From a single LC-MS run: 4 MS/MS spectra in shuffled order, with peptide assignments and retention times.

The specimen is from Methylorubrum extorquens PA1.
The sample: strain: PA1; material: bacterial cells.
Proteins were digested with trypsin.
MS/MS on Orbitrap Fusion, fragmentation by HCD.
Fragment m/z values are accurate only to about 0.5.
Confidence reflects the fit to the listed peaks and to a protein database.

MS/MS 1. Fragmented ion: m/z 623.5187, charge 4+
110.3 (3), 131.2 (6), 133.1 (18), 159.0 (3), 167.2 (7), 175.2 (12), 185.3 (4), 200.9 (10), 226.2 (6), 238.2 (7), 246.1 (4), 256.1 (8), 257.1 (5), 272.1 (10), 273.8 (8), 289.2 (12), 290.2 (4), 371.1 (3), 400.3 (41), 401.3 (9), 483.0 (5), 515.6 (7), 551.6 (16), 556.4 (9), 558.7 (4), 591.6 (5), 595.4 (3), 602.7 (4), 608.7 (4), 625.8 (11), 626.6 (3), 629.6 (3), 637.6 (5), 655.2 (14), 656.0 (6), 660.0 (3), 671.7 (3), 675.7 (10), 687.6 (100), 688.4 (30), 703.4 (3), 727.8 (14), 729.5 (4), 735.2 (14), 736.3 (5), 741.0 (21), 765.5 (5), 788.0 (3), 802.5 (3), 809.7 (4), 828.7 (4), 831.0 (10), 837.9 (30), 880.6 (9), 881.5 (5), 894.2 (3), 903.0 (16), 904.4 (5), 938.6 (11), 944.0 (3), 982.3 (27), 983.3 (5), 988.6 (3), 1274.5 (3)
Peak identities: [(175.2, "y1"), (400.3, "y3"), (200.9, "y3++"), (515.6, "y4"), (765.5, "y6"), (880.6, "y7"), (727.8, "y12++"), (903.0, "y15++"), (938.6, "y16++"), (982.3, "y17++"), (655.2, "y17+++"), (687.6, "y18+++"), (741.0, "y19+++"), (159.0, "b1"), (272.1, "b2"), (131.2, "a1"), (110.3, "imm H"), (401.3, "y3 M+1"), (881.5, "y7 M+1")]
Candidate: [+43.0058]-DIC[+57.0215]PSAMGYHNQGHDSYDPKR 0.85
Eluted at 37.3 min

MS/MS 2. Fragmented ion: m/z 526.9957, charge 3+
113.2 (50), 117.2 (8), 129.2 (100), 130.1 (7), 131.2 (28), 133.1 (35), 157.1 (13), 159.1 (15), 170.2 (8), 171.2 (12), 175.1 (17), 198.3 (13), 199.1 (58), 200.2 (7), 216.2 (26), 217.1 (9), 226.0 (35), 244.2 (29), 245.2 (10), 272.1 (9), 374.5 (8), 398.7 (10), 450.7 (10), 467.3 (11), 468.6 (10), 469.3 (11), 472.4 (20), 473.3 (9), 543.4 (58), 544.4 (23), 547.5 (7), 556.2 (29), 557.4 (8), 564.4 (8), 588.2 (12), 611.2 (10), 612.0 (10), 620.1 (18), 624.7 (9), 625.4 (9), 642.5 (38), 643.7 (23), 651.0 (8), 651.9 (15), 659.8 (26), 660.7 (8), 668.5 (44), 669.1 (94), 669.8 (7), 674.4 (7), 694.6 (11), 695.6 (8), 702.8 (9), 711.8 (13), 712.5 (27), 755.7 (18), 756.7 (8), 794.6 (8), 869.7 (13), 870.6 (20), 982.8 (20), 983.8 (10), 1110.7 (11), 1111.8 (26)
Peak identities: [(175.1, "y1"), (472.4, "y4"), (543.4, "y5"), (642.5, "y6"), (755.7, "y7"), (869.7, "y8"), (982.8, "y9"), (1110.7, "y10"), (556.2, "y10++"), (620.1, "y11++"), (668.5, "y12++"), (157.1, "b1"), (244.2, "b2"), (625.4, "y6-NH3"), (129.2, "a1"), (216.2, "a2"), (469.3, "b4 or b8++"), (473.3, "y4 M+1"), (544.4, "y5 M+1"), (756.7, "y7 M+1"), (983.8, "y9 M+1")]
Candidate: [+57.0215]-VSPQKLNLVAALIR 0.90
Eluted at 71.3 min

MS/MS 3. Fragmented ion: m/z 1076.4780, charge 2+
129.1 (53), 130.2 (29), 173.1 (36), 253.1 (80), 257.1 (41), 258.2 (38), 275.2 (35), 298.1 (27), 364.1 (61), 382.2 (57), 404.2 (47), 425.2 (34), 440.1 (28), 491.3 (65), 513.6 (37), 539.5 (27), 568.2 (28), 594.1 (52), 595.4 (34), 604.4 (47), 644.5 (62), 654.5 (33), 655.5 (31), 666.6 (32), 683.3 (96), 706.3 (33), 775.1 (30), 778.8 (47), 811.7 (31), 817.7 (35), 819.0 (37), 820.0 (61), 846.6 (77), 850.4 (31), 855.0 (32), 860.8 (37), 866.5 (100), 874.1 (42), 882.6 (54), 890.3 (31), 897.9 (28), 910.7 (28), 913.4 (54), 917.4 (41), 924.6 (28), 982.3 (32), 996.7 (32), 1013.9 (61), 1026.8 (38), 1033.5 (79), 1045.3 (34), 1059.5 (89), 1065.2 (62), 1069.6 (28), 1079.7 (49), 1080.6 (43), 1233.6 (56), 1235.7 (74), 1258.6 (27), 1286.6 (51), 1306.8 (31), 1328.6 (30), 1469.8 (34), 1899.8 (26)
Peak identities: [(275.2, "y2"), (404.2, "y3"), (491.3, "y4"), (604.4, "y5"), (866.5, "y7"), (1079.7, "y9"), (1235.7, "y11"), (1306.8, "y12"), (1469.8, "y13"), (1899.8, "y16"), (253.1, "b2"), (382.2, "b3"), (568.2, "b4"), (683.3, "b5"), (917.4, "b7"), (1286.6, "b11"), (775.1, "b13++"), (129.1, "y1-H2O"), (257.1, "y2-H2O"), (364.1, "b3-H2O"), (1258.6, "a11")]
Candidate: HDEWDYAGVNVMMLSEQK 0.99
Eluted at 78.2 min

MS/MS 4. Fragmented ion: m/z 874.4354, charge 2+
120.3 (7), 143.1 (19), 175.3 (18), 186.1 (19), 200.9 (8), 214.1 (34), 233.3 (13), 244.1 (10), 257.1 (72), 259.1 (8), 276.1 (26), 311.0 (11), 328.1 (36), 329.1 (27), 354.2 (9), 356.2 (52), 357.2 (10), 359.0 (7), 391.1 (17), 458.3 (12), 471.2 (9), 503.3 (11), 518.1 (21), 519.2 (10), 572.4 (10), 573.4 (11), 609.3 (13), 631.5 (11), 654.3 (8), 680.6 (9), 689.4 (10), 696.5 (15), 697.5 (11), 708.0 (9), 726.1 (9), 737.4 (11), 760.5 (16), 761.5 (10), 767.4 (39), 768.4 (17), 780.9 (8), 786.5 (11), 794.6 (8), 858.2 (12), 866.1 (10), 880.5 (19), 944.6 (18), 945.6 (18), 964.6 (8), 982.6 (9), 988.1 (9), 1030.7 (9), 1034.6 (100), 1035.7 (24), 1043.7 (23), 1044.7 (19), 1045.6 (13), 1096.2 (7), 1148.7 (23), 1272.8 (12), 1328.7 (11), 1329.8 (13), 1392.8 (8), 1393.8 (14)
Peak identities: [(175.3, "y1"), (609.3, "y5"), (696.5, "y6"), (767.4, "y7"), (880.5, "y8"), (1034.6, "y10"), (518.1, "y10++"), (1148.7, "y11"), (1392.8, "y13"), (143.1, "b1"), (257.1, "b2"), (356.2, "b3"), (471.2, "b4"), (964.6, "b9-NH3"), (328.1, "a3"), (572.4, "a5"), (357.2, "b3 M+1"), (768.4, "y7 M+1"), (1035.7, "y10 M+1")]
Candidate: [+43.0058]-VNVDENPGIASTYGIR 0.90
Eluted at 75.9 min